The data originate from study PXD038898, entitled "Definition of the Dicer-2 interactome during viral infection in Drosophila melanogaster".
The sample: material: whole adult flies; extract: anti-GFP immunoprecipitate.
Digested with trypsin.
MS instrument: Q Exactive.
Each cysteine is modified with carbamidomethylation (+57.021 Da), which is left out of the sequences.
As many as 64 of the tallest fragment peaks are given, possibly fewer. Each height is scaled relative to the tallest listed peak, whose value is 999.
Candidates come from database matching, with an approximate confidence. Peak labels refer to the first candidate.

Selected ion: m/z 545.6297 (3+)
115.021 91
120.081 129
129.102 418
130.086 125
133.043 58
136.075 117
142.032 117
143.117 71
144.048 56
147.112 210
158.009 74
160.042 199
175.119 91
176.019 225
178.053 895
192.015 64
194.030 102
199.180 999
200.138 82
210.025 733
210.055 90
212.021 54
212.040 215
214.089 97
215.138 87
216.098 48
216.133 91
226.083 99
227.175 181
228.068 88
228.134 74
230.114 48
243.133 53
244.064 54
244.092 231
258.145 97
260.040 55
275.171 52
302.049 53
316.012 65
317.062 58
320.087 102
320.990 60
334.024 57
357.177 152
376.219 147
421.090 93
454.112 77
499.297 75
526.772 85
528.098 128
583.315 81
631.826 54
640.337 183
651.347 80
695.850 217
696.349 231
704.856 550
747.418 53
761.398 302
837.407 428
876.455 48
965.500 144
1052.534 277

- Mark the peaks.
  147.112 = y1 +K | 275.171 = y2 +Q | 376.219 = y3 +T | 651.347 = y5 +FQ | 837.407 = y7 +GE | 965.500 = y8 +K | 1052.534 = y9 +S | 526.772 = y9++ | 583.315 = y10++ +L | 640.337 = y11++ +N | 704.856 = y12++ +E | 761.398 = y13++ +I | 227.175 = b2 +II | 129.102 = y1-H2O | 130.086 = y1-NH3 | 258.145 = y2-NH3 | 631.826 = y11-NH3++ | 695.850 = y12-H2O++ | 696.349 = y12-NH3++ | 199.180 = a2 | 200.138 = int(NL-CO) | 215.138 = int(IE-CO) | 216.098 = int(EN-CO) | 216.133 = int(SK) | 226.083 = int(EN-H2O) | 228.134 = int(NL) | 230.114 = int(QT) | 243.133 = int(IE) | 244.092 = int(EN) | 357.177 = int(IEN) | 120.081 = Imm-F

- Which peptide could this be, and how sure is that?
  IIENLSKGEFQTQK [0.99]